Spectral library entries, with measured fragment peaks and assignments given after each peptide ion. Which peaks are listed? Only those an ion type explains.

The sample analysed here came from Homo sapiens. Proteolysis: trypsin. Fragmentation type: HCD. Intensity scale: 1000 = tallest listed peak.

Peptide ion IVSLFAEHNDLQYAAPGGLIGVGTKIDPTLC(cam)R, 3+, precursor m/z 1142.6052
[136.076,120] [Imm-Y] | [155.082,31] [internal PG]
[175.119,29] [y1] | [185.165,119] [a2]
[212.102,91] [internal PGG] | [213.160,73] [b2]
[235.108,28] [internal YA] | [282.181,104] [b3-H2O]
[300.192,51] [b3] | [325.187,194] [internal PGGL]
[395.265,45] [b4-H2O] | [438.271,77] [internal PGGLI]
[495.293,54] [internal PGGLIG] | [630.345,29] [y11^2+]
[646.334,1000] [y5] | [658.855,34] [y12^2+]
[684.354,69] [b12^2+] | [715.397,62] [y13^2+]
[761.362,101] [y6] | [765.887,30] [b13^2+]
[766.388,31] [b13^2+ isotope] | [800.451,57] [y15^2+]
[874.444,97] [y7] | [877.484,161] [y17^2+]
[897.487,30] [b8] | [1002.547,48] [y8]
[1103.596,53] [y9] | [1126.552,102] [b10]
[1160.610,192] [y10] | [1239.639,96] [b11]
[1259.683,34] [y11] | [1316.698,248] [y12]
[1367.698,148] [b12] | [1429.790,108] [y13]
[1530.758,82] [b13] | [1584.773,39] [b14-NH3]
[1601.799,98] [b14] | [1602.800,111] [b14 isotope]
[1672.833,180] [b15] | [1753.962,188] [y17]
[1825.000,43] [y18]
Est. probability: 0.99